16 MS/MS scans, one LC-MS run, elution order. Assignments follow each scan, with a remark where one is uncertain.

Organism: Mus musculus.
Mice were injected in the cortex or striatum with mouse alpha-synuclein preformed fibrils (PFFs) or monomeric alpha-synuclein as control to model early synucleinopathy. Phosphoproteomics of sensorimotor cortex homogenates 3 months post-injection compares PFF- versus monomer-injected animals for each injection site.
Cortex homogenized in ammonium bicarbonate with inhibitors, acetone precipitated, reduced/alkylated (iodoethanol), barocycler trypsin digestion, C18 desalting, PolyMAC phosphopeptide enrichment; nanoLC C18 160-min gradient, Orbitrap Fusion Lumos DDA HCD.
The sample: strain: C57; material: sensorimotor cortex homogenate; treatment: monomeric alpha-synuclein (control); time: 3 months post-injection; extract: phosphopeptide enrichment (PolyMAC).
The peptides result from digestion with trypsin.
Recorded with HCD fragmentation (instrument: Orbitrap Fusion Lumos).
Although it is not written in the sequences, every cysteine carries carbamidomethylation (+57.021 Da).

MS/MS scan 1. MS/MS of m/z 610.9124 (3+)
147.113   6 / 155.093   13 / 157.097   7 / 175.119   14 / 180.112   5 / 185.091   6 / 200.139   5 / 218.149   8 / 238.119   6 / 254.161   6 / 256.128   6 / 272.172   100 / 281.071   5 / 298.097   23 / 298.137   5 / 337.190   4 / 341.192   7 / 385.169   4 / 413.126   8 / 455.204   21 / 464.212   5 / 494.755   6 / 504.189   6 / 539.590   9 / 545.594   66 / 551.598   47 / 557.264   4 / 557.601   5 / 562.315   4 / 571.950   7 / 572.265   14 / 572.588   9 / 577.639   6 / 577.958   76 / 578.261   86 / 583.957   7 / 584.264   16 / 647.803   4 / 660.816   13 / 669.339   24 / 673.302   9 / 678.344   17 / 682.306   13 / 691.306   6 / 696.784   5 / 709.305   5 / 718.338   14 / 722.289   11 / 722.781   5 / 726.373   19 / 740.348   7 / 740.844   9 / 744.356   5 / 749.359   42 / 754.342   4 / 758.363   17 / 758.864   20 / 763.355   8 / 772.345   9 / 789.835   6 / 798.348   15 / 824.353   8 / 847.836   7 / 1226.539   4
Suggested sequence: HCDSIARS(+79.97)PCKS(+79.97)PR (prob. 95%); HCDS(+79.97)IARSPCKS(+79.97)PR (prob. 5%)
The peaks do not settle the modification site.
Intensity explained: 37%
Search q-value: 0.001
Precursor neutral mass: 1829.715 Da
Order not fixed by the main ion series: H1-C2, S4-S8, P9-K11
Explained peaks for the leading candidate: 175.12 (y1) | 254.16 (y2-H2O) | 272.17 (y2) | 298.10 (b2) | 341.19 (y3-H3PO4) | 413.13 (b3) | 455.20 (b8-H3PO4 2+) | 504.19 (b8 2+) | 578.26 (precursor-H3PO4 3+) | 647.80 (b11-H3PO4 2+) | 660.82 (y11-H3PO4 2+) | 696.78 (b11 2+) | 718.34 (y12-H3PO4 2+) | 726.37 (y6-H3PO4) | 798.35 (y13-H3PO4 2+) | 824.35 (y6)

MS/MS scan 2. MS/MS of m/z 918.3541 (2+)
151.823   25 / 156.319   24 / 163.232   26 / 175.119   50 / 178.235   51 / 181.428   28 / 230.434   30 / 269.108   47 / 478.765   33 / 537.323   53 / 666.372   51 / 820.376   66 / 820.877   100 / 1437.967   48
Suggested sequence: MHDS(+79.97)HLS(+79.97)SDEPKHR (prob. 45%); MHDS(+79.97)HLSS(+79.97)DEPKHR (prob. 20%); MHDSHLS(+79.97)S(+79.97)DEPKHR (prob. 20%)
The peaks do not settle the modification site.
Precursor neutral mass: 1834.694 Da
Explained peaks for the leading candidate: 175.12 (y1) | 269.11 (b2) | 537.32 (y4) | 666.37 (y5)

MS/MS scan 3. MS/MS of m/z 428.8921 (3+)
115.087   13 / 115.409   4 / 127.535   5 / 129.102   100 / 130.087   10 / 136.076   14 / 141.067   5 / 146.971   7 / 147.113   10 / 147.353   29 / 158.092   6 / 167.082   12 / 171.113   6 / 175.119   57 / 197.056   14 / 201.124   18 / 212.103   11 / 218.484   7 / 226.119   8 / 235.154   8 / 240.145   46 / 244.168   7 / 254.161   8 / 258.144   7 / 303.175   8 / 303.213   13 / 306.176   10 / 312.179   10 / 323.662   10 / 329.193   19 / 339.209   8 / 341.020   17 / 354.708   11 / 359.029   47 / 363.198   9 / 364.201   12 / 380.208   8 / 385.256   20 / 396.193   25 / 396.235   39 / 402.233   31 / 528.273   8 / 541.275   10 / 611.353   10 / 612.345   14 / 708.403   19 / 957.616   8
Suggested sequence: RPRS(+79.97)PPEPLR (prob. 75%)
Precursor neutral mass: 1283.654 Da
Explained peaks: 158.09 (y1-NH3) | 175.12 (y1) | 240.15 (b4-H3PO4 2+) | 254.16 (b2) | 306.18 (y5 2+) | 354.71 (y6 2+) | 385.26 (y3) | 396.24 (precursor-H3PO4 3+) | 611.35 (y5) | 708.40 (y6)

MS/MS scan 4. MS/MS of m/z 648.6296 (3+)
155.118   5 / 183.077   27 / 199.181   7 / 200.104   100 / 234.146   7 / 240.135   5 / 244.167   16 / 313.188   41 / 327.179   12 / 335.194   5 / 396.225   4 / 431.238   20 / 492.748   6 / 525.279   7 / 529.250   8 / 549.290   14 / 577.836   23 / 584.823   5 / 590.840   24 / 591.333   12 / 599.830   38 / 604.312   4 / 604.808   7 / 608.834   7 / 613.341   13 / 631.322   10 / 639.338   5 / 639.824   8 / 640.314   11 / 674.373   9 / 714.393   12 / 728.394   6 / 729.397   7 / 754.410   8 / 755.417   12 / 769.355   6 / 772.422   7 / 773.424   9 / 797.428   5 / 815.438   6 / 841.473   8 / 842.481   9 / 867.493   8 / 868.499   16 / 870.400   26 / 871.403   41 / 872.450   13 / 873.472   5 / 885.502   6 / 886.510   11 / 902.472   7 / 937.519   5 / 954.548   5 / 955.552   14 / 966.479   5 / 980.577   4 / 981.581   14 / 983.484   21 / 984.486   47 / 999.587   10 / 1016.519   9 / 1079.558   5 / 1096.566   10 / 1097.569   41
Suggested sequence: none found
Precursor neutral mass: 1942.867 Da

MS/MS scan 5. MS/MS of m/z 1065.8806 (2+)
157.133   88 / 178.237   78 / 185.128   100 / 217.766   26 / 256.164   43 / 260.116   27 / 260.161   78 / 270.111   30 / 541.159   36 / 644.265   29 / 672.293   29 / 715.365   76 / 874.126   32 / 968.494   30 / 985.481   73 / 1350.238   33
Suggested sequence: unassigned
Precursor neutral mass: 2129.747 Da

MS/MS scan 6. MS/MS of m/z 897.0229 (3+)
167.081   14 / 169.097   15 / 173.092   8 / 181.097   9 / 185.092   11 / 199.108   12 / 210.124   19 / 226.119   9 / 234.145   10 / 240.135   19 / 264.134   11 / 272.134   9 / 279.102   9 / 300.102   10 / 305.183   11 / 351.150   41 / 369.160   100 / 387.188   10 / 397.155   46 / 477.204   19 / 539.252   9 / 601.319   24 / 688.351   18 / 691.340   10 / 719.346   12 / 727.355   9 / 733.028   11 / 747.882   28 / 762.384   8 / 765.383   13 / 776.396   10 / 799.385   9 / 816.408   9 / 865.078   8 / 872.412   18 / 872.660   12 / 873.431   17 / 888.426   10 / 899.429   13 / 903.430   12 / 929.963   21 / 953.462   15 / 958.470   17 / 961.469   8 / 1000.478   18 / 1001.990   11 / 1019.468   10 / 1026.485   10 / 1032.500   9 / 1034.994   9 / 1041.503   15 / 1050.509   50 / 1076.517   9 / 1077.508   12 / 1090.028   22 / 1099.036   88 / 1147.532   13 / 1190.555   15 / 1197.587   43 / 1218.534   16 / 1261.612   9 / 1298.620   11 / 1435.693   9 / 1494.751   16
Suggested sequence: unidentified
Precursor neutral mass: 2688.047 Da

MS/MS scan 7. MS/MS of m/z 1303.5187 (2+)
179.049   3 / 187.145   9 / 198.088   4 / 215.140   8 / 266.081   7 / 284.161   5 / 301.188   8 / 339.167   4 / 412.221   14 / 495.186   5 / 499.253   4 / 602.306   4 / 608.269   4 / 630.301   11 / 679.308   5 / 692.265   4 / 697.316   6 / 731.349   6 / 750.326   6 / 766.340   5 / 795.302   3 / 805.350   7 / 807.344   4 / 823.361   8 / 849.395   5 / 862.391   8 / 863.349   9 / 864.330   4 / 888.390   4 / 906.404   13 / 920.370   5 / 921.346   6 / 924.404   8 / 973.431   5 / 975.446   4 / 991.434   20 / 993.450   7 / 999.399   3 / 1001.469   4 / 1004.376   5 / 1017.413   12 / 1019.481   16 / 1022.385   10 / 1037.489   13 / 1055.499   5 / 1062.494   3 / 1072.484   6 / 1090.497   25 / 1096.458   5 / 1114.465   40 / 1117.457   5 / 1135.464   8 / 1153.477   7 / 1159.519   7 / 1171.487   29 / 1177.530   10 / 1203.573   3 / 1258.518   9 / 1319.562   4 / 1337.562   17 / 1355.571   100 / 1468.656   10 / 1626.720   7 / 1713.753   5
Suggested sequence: TLS(+79.97)QSS(+79.97)ESGTLPSGPPGHTMEVSC (prob. 70%); TLSQS(+79.97)S(+79.97)ESGTLPSGPPGHTMEVSC (prob. 10%); TLS(+79.97)QSSES(+79.97)GTLPSGPPGHTMEVSC (prob. 5%)
The peaks do not settle the modification site.
Precursor neutral mass: 2605.023 Da
Explained peaks for the leading candidate: 179.05 (y1) | 187.15 (a2) | 215.14 (b2) | 266.08 (y2) | 284.16 (b3-H3PO4) | 339.17 (internal PSGP) | 412.22 (b4-H3PO4) | 499.25 (b5-H3PO4) | 795.30 (b7-H3PO4) | 863.35 (y7) | 920.37 (y8) | 999.40 (y9-H2O) | 1017.41 (y9) | 1096.46 (y10-H2O) | 1114.47 (y10) | 1153.48 (b11-H3PO4) | 1171.49 (y11) | 1258.52 (y12) | 1337.56 (b13-H3PO4) | 1355.57 (y13) | 1468.66 (y14) | 1626.72 (y16) | 1713.75 (y17)

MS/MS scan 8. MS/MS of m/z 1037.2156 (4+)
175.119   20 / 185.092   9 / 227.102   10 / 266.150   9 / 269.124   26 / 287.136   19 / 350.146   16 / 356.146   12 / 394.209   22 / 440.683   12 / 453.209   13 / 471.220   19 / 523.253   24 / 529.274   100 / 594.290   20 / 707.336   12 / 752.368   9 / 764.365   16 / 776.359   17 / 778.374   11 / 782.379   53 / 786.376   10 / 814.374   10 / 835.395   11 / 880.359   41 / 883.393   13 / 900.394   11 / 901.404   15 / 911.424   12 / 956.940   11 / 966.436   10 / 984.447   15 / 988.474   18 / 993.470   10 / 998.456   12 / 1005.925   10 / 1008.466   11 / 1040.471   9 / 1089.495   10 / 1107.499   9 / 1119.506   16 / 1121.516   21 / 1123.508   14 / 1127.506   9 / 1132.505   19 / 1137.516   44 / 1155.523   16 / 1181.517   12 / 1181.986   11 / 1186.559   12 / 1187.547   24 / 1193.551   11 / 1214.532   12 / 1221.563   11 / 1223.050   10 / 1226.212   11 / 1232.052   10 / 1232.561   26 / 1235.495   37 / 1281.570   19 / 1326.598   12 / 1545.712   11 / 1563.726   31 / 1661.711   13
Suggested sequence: ASQPSPPAQEAGYSTLAQSYTPDHPSELPEEPSS(+79.97)PQER (prob. 70%); ASQPSPPAQEAGYSTLAQSYTPDHPSELPEEPS(+79.97)SPQER (prob. 20%)
The peaks do not settle the modification site.
Precursor neutral mass: 4144.833 Da
Explained peaks for the leading candidate: 175.12 (y1) | 185.09 (internal PS) | 227.10 (internal PE) | 266.15 (internal PPA) | 269.12 (b3-H2O) | 287.14 (b3) | 350.15 (internal PDH) | 356.15 (internal PEE) | 394.21 (internal PPAQ) | 440.68 (y7 2+) | 453.21 (b5-H2O) | 471.22 (b5) | 523.25 (internal PPAQE) | 529.27 (y4) | 594.29 (internal PPAQEA) | 782.38 (y7-H3PO4) | 880.36 (y7) | 911.42 (y8-H3PO4) | 956.94 (y17-H3PO4 2+) | 993.47 (b10) | 1005.93 (y17 2+) | 1040.47 (y9-H3PO4) | 1121.52 (b12) | 1132.51 (y20-H3PO4 2+) | 1232.05 (y22-H3PO4 2+) | 1232.56 (y22-H3PO4 2+ M+1) | 1235.50 (y10) | 1326.60 (b26-NH3 2+) | 1563.73 (y14-H3PO4) | 1661.71 (y14)

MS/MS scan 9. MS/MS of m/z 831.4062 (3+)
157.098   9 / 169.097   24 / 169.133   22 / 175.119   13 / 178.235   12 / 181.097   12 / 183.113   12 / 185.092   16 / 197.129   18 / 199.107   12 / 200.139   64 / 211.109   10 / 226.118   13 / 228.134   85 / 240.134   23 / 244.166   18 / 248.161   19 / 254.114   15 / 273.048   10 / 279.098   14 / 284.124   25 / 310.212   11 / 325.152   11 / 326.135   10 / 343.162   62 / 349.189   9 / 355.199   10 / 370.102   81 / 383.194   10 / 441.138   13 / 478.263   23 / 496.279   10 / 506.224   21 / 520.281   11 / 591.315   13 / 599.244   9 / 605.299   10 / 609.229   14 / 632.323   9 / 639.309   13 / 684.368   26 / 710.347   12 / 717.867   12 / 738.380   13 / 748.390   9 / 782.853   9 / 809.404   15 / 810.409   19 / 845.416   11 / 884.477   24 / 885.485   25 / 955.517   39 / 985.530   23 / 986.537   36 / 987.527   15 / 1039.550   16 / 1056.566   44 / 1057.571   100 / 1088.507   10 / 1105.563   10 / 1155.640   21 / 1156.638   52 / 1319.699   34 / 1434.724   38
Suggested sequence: no reliable match
Precursor neutral mass: 2491.197 Da
Seems to contain ions of: NLDYVATSIHEAVTK (2+), giving 228.13 (b2) | 248.16 (y2) | 343.16 (b3) | 506.22 (b4) | 684.37 (y6) | 985.53 (y9) | 1056.57 (y10) | 1155.64 (y11)

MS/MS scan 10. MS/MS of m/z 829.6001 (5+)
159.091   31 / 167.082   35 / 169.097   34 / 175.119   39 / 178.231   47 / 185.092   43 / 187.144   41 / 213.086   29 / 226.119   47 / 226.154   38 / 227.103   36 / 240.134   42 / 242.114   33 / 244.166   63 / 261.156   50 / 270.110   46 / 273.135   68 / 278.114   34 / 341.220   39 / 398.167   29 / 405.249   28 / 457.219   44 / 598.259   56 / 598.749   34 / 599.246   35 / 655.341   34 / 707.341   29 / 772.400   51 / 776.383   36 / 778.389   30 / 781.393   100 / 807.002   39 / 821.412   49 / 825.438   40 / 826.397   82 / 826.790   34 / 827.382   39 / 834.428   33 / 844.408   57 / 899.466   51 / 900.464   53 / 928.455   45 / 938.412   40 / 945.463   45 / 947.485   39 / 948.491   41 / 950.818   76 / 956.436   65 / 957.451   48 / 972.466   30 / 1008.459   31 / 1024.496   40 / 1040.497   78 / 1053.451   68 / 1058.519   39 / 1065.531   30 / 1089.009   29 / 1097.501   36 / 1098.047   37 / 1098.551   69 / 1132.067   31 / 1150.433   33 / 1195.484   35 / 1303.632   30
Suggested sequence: no confident match
Precursor neutral mass: 4142.964 Da

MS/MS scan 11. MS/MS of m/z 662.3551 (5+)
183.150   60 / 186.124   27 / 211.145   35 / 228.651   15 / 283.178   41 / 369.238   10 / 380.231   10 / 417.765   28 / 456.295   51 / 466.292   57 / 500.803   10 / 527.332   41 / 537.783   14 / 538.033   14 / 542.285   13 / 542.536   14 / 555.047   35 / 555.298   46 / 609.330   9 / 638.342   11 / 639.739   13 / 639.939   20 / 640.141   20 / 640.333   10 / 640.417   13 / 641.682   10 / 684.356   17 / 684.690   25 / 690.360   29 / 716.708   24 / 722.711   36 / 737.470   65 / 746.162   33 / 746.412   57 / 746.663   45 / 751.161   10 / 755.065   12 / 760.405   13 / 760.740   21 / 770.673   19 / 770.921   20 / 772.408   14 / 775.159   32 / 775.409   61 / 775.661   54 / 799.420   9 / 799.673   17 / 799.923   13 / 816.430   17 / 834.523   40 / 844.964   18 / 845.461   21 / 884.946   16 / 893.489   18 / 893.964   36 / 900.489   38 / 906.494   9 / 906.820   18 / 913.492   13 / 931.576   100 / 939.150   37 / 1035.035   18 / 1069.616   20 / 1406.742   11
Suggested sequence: LPPGKPGVGDVSRPFSPPIHSSS(+79.97)PPPIAPLAR (prob. 70%); LPPGKPGVGDVSRPFSPPIHS(+79.97)SSPPPIAPLAR (prob. 10%)
The peaks do not settle the modification site.
Precursor neutral mass: 3306.739 Da
Explained peaks for the leading candidate: 183.15 (a2) | 211.15 (b2) | 228.65 (y4 2+) | 283.18 (internal PGK) | 369.24 (y7 2+) | 380.23 (internal PPGK) | 417.77 (y8 2+) | 456.30 (y4) | 466.29 (y9 2+) | 500.80 (y10-H3PO4 2+) | 527.33 (y5) | 639.74 (y31 5+) | 639.94 (y31 5+ M+1) | 640.14 (y31 5+ M+2) | 640.42 (y6) | 737.47 (y7) | 834.52 (y8) | 844.96 (b17 2+) | 845.46 (b17 2+ M+1) | 893.49 (b18 2+) | 900.49 (b10-H2O) | 931.58 (y9) | 939.15 (y27 3+)

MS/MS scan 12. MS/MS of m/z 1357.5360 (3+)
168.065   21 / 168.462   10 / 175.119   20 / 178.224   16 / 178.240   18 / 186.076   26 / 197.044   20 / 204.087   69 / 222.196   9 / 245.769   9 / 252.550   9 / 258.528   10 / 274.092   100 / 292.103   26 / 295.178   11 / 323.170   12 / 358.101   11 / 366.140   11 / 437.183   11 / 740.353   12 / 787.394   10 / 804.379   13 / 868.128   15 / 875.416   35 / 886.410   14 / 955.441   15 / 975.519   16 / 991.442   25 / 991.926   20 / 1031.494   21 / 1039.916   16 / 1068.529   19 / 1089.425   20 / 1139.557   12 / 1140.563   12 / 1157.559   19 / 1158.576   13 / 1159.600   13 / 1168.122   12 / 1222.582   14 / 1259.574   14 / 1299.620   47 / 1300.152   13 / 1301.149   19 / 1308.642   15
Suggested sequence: unknown
Precursor neutral mass: 4069.586 Da

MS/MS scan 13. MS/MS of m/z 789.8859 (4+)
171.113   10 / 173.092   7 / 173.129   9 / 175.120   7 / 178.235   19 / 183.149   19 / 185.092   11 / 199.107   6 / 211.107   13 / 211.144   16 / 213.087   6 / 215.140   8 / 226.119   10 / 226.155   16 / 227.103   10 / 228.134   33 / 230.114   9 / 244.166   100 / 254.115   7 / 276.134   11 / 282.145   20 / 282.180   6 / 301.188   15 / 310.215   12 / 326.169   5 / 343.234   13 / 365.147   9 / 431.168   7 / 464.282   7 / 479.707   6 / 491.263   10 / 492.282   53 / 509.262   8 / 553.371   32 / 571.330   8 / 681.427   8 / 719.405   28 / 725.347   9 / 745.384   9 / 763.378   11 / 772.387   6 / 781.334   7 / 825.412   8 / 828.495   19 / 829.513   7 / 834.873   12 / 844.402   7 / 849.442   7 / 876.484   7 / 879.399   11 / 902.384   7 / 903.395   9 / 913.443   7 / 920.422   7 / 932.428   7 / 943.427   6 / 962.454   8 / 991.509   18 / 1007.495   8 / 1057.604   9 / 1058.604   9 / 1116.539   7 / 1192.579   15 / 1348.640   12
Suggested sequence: VQPPSPLPSSIDSNSS(+79.97)PEEATQFQPIVPK (prob. 40%); VQPPSPLPSS(+79.97)IDSNSSPEEATQFQPIVPK (prob. 10%); VQPPSPLPSSIDSNS(+79.97)SPEEATQFQPIVPK (prob. 10%); VQPPSPLPSSIDS(+79.97)NSSPEEATQFQPIVPK (prob. 10%)
The peaks do not settle the modification site.
Precursor neutral mass: 3155.514 Da
Explained peaks for the leading candidate: 211.11 (b2-NH3) | 226.16 (y2-H2O) | 228.13 (b2) | 244.17 (y2) | 282.15 (internal PPS) | 310.22 (internal PIV) | 343.23 (y3) | 491.26 (b5-H2O) | 492.28 (internal PPSPL) | 553.37 (y5) | 681.43 (y6) | 719.41 (b7) | 828.50 (y7) | 1057.60 (y9) | 1058.60 (y9 M+1)

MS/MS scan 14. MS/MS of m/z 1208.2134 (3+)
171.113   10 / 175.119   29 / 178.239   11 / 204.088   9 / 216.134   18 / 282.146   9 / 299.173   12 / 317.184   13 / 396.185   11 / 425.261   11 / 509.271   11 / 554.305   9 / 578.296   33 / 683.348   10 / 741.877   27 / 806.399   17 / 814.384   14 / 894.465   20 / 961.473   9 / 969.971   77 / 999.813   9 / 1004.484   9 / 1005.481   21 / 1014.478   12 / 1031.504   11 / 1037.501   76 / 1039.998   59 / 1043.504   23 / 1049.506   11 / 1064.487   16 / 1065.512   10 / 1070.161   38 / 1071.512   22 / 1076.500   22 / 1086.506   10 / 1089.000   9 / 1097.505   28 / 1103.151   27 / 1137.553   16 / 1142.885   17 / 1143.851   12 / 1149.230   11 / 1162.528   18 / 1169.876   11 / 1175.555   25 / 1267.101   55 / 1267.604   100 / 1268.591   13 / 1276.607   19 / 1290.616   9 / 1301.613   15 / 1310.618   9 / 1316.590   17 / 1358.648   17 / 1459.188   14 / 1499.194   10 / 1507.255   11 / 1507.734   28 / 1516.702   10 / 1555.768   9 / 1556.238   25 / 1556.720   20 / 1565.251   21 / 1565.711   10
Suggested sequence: SKTPPS(+79.97)NLSPIEDAS(+79.97)PTEELRQAAEMEELHR (prob. 55%); SKT(+79.97)PPSNLSPIEDAS(+79.97)PTEELRQAAEMEELHR (prob. 20%); SKTPPSNLS(+79.97)PIEDAS(+79.97)PTEELRQAAEMEELHR (prob. 20%)
The peaks do not settle the modification site.
Precursor neutral mass: 3621.618 Da
Explained peaks for the leading candidate: 175.12 (y1) | 216.13 (b2) | 299.17 (b3-H2O) | 317.18 (b3) | 425.26 (y3) | 554.31 (y4) | 683.35 (y5) | 741.88 (y12 2+) | 806.40 (y13 2+) | 814.38 (y6) | 894.47 (b9-H3PO4) | 969.97 (y16 2+) | 1004.48 (y17-H3PO4 2+) | 1040.00 (y18-H3PO4 2+) | 1097.51 (y19-H3PO4 2+) | 1175.56 (precursor-H3PO4 3+) | 1267.10 (y22-H3PO4 2+) | 1267.60 (y22-H3PO4 2+ M+1) | 1310.62 (y23-H3PO4 2+)

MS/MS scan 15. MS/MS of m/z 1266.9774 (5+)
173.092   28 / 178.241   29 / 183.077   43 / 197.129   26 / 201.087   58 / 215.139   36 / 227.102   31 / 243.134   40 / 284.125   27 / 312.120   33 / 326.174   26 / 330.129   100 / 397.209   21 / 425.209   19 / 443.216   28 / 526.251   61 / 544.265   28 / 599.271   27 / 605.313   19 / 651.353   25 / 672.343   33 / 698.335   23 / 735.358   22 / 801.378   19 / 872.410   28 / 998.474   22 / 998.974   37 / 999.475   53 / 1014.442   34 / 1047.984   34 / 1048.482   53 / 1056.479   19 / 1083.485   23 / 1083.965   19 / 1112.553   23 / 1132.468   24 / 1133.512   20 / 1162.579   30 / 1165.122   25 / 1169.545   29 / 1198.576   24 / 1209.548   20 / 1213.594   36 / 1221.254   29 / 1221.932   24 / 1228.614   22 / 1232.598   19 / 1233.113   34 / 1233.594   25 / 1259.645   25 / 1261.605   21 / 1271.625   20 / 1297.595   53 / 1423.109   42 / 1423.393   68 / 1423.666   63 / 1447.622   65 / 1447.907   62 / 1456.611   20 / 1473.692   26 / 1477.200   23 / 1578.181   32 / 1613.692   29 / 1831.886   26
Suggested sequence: unidentified
Precursor neutral mass: 6329.851 Da

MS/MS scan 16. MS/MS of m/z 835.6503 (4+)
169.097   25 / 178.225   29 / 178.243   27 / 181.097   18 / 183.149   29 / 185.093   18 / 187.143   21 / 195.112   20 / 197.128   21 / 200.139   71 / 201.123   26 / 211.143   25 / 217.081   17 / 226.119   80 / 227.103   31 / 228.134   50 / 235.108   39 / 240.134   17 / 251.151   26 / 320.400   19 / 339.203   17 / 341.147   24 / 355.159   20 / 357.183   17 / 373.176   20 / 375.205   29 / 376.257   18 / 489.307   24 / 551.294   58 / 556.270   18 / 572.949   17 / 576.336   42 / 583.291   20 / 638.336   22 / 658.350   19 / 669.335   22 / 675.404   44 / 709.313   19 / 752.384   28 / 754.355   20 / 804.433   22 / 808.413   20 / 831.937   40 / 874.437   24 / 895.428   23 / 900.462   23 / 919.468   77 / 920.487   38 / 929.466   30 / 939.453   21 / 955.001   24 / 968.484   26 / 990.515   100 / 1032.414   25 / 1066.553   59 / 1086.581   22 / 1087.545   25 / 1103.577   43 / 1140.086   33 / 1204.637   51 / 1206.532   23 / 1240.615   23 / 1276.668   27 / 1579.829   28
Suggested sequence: HLSNVSS(+79.97)TGSIDM(+15.99)VDSPQLATLADEVSASLAK (prob. 40%); HLSNVSST(+79.97)GSIDM(+15.99)VDSPQLATLADEVSASLAK (prob. 20%); HLSNVS(+79.97)STGSIDM(+15.99)VDSPQLATLADEVSASLAK (prob. 15%); HLSNVSSTGS(+79.97)IDM(+15.99)VDSPQLATLADEVSASLAK (prob. 10%)
The peaks do not settle the modification site.
Precursor neutral mass: 3338.572 Da
Explained peaks for the leading candidate: 200.14 (y2-H2O) | 201.12 (y2-NH3) | 251.15 (b2) | 339.20 (internal PQL) | 489.31 (y5) | 551.29 (b5) | 576.34 (y6) | 638.34 (b6) | 675.40 (y7) | 804.43 (y8) | 919.47 (y9) | 990.52 (y10) | 1032.41 (b10-H2O) | 1086.58 (y11-NH3) | 1103.58 (y11) | 1204.64 (y12)